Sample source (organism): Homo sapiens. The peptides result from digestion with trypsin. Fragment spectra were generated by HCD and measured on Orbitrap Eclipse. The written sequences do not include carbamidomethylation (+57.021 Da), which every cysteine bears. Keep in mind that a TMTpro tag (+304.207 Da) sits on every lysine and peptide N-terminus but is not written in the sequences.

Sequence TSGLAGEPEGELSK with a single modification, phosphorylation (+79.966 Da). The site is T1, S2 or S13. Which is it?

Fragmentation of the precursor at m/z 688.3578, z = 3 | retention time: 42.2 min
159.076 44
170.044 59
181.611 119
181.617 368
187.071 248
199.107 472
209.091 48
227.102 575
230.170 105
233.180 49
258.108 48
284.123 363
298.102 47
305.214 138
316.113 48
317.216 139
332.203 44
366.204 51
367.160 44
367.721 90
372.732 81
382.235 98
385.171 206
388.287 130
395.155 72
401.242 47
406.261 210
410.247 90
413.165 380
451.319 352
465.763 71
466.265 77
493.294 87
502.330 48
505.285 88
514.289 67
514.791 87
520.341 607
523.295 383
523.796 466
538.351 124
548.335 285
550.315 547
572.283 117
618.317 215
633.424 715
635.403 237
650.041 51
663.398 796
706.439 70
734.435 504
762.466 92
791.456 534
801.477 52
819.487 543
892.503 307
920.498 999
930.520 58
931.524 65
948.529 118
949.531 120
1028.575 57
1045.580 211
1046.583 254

For b3 at 550.315, b4 at 663.398 and b7 at 920.498, S13 gives a match and placement on S2 gives none. With the modification on S13 there is a fit to b3 at 550.315, b4 at 663.398 and b7 at 920.498; with it on T1 there is not. The modification resides on S13; written in full, TSGLAGEPEGELS(ph)K.

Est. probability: 99%
Peaks accounted for: [(920.50, "b7"), (663.40, "b4"), (633.42, "y3-H3PO4"), (520.34, "y2-H3PO4"), (227.10, "internal-EP"), (550.32, "b3"), (819.49, "y5-H3PO4"), (791.46, "b6"), (734.44, "b5"), (199.11, "internal-EP-CO"), (523.80, "y7-H3PO4^2+ 13C"), (523.30, "y7-H3PO4^2+"), (413.17, "internal-GEPE"), (284.12, "internal-GEP"), (451.32, "y1"), (892.50, "a7"), (1046.58, "y7-H3PO4 13C"), (187.07, "internal-GE"), (635.40, "a4"), (618.32, "y2"), (1045.58, "y7-H3PO4"), (406.26, "b1"), (317.22, "y3-H3PO4^2+"), (305.21, "tag ion"), (949.53, "y6-H3PO4 13C"), (948.53, "y6-H3PO4"), (572.28, "y7^2+"), (762.47, "y4-H3PO4"), (410.25, "y5-H3PO4^2+"), (493.29, "b2"), (706.44, "a5"), (366.20, "y3^2+"), (258.11, "internal-AGE"), (209.09, "internal-EP-H2O"), (316.11, "internal-EGE"), (298.10, "internal-EGE-H2O"), (159.08, "internal-GE-CO")]